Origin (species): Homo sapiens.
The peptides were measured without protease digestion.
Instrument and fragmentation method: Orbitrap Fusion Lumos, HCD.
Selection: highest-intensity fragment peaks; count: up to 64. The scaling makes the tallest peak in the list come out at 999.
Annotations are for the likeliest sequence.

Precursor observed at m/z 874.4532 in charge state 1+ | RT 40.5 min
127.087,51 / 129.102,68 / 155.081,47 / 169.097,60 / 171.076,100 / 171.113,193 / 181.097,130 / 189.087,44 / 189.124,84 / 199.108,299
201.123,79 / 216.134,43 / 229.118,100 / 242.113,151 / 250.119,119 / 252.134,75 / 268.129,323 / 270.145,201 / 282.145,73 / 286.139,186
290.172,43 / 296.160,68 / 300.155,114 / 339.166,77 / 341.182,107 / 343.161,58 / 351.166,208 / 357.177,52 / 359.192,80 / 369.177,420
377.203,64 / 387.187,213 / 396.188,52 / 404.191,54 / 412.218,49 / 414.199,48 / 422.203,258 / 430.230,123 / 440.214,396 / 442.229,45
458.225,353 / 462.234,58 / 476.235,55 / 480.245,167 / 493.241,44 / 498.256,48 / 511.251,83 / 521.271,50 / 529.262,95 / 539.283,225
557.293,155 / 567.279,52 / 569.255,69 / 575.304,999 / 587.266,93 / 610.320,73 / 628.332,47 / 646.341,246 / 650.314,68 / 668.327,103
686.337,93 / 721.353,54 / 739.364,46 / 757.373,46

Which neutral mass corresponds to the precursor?
Mass (neutral) 873.446 Da, computed as (m/z − 1.00728) × 1.

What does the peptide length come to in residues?
Peptide length = 9 residues.

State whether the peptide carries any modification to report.
No reportable modification.

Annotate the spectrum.
189.124 → y2
290.172 → y3
377.203 → y4
575.304 → y6
646.341 → y7
229.118 → b2
300.155 → b3
498.256 → b5
686.337 → b7
757.373 → b8
171.113 → y2-H2O
359.192 → y4-H2O
557.293 → y6-H2O
628.332 → y7-H2O
480.245 → b5-H2O
567.279 → b6-H2O
668.327 → b7-H2O
739.364 → b8-H2O
201.123 → a2
252.134 → internal APT-H2O
268.129 → internal PTS-H2O
270.145 → internal APT
286.139 → internal PTS
357.177 → internal APTS
387.187 → internal PTST
458.225 → internal PTSTA

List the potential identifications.
EVAPTSTAV
Confidence in the match: very high, 99%

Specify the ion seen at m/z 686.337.
That's b7 at m/z 686.337, in other words the first 7 residues (EVAPTST), charge 1+.